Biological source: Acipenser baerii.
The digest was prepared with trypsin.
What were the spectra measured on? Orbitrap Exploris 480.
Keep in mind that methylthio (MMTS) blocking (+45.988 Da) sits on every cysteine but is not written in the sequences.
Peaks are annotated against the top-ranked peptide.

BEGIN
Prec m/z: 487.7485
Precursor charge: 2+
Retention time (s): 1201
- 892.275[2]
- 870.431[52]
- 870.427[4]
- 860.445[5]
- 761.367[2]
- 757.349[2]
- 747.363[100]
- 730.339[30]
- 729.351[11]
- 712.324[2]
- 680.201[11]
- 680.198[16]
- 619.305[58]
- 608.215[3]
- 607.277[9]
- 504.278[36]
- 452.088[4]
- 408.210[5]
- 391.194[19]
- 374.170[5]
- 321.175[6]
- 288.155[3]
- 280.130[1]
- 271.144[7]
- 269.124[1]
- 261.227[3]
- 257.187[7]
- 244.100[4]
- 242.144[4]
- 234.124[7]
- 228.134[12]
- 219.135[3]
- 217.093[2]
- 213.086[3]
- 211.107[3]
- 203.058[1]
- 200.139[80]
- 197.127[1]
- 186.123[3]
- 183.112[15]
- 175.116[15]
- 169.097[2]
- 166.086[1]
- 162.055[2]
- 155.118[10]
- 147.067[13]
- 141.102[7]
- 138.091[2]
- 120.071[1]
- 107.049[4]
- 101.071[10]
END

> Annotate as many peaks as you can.
391.194 is y3 | 504.278 is y4 | 619.305 is y5 | 747.363 is y6 | 860.445 is y7 | 228.134 is b2 | 374.170 is y3-NH3 | 729.351 is y6-H2O | 730.339 is y6-NH3 | 211.107 is b2-NH3 | 200.139 is a2 | 101.071 is imm. Q

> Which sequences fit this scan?
NLQDLSER (prob. 99%)

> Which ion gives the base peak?
Identity of m/z 747.363: y6 - the last 6 residues (QDLSER), charge 1+.